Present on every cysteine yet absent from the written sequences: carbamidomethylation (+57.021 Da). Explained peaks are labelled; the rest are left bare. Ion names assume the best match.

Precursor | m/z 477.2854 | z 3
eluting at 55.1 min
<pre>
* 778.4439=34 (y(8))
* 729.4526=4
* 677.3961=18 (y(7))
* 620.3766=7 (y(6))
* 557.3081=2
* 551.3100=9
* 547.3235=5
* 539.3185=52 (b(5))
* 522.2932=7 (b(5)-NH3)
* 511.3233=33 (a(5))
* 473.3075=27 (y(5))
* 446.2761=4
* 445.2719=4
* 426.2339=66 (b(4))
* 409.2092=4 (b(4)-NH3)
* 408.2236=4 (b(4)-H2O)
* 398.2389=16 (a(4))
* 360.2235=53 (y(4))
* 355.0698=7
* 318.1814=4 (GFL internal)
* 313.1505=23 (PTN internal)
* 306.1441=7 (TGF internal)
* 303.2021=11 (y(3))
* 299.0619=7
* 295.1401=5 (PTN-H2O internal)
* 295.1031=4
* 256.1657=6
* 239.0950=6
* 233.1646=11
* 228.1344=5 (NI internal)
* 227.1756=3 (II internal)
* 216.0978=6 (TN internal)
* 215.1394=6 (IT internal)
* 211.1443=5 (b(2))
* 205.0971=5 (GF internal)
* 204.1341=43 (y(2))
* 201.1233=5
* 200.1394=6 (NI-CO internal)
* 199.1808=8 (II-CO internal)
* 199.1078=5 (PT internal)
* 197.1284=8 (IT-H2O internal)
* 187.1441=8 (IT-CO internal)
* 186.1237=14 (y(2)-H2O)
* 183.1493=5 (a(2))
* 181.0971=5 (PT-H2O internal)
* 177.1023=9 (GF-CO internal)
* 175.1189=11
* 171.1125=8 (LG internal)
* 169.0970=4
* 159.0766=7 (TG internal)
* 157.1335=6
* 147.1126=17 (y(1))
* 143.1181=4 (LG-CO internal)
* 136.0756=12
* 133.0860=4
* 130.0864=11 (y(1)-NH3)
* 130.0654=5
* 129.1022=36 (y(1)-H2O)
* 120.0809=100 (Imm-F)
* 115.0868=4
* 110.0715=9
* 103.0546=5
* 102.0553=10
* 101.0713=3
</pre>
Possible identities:
  IPTNIITGFLGVGK	firm
PTMs: none
Elemental formula: C67H112N16O18
Calculated mass: 1428.8341 Da
Precursor error: +0.2 ppm
Intensity explained: 83%
Backbone bonds with an ion: 11 of 13
Taxon: Aliivibrio salmonicida

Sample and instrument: The sample material stems from Aliivibrio salmonicida LFI1238. The sample: strain: LFI1238; medium: minimal medium with 1% beta-chitin as sole carbon source; time: mid-exponential phase. The proteins were cleaved with trypsin. Fragmentation: HCD; instrument: Q Exactive.